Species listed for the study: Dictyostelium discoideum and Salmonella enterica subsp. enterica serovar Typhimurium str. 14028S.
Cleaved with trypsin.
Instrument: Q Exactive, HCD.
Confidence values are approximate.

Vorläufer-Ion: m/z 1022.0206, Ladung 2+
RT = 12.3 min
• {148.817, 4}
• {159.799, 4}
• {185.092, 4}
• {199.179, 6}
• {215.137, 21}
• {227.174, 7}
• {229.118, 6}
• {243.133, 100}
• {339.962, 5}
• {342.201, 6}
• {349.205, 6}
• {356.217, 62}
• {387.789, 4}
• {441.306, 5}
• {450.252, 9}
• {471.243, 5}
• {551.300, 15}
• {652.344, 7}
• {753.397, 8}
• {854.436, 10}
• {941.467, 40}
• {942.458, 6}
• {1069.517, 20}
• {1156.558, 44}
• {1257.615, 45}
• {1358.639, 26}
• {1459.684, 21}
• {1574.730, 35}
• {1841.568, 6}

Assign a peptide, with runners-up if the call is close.
LELLDTTTSQSTTTTTTTK
Estimated confidence: secure

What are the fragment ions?
  349.21 y3
  450.25 y4
  551.30 y5
  652.34 y6
  753.40 y7
  854.44 y8
  941.47 y9
  471.24 y9++
  1069.52 y10
  1156.56 y11
  1257.62 y12
  1358.64 y13
  1459.68 y14
  1574.73 y15
  243.13 b2
  356.22 b3
  215.14 a2
  199.18 LL-CO internal
  227.17 LL internal
  229.12 LD internal
  342.20 LLD internal

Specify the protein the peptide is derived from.
Probable UDP-glucose:glycoprotein glucosyltransferase A (ggtA, Q8T191, Dictyostelium discoideum), residues 678 to 696.

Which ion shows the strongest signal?
m/z 243.133 is identified as b2, representing the first 2 residues (LE), charge 1+.

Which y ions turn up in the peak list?
y3, y4, y5, y6, y7, y8, y9, y10, y11, y12, y13, y14 and y15.

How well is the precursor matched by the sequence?
Using the theoretical m/z of 1022.0206, one obtains an error of 0.0 ppm.